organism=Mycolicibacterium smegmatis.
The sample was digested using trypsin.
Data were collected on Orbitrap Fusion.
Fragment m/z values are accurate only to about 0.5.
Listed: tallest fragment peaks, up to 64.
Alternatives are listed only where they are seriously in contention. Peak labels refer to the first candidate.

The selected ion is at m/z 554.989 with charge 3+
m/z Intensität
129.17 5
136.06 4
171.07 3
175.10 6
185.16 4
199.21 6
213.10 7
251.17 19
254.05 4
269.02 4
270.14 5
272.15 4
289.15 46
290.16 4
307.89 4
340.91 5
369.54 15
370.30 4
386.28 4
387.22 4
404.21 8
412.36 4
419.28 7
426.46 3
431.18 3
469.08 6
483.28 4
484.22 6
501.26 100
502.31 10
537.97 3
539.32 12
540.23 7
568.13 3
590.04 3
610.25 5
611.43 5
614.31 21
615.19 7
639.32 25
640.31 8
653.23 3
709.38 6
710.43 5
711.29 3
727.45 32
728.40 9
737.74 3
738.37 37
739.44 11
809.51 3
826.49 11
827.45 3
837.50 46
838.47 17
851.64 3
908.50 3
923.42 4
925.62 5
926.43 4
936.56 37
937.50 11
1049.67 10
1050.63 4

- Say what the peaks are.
  b3 2+: 129.17
y1: 175.10
y5 2+: 251.17
y3-NH3: 272.15
y3: 289.15
b8 2+: 369.54
y4-H2O: 386.28
y4-NH3: 387.22
y4: 404.21
b9 2+: 419.28
y5-H2O: 483.28
y5-NH3: 484.22
y5: 501.26
y5 isotope: 502.31
y6: 614.31
y6 isotope: 615.19
b7: 639.32
b7 isotope: 640.31
y7-H2O: 709.38
y7: 727.45
y7 isotope: 728.40
b8: 738.37
b8 isotope: 739.44
y8: 826.49
y8 isotope: 827.45
b9: 837.50
b9 isotope: 838.47
y9: 925.62
y9 isotope: 926.43
b10: 936.56
b10 isotope: 937.50
b11: 1049.67
b11 isotope: 1050.63

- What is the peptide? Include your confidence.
  1. KAGPDAVVVVLLPDGGR (almost certain)

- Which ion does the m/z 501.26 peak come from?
  m/z 501.26 is due to y5, that is, the last 5 residues (PDGGR), charge 1+.

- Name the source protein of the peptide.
  Cystathionine beta-synthase (MSMEG_5270, A0R2X8), residues 283 to 299.

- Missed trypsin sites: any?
  Yes: after K1 (1 in all).

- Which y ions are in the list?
  y1, y3, y4, y5, y6, y7, y8 and y9.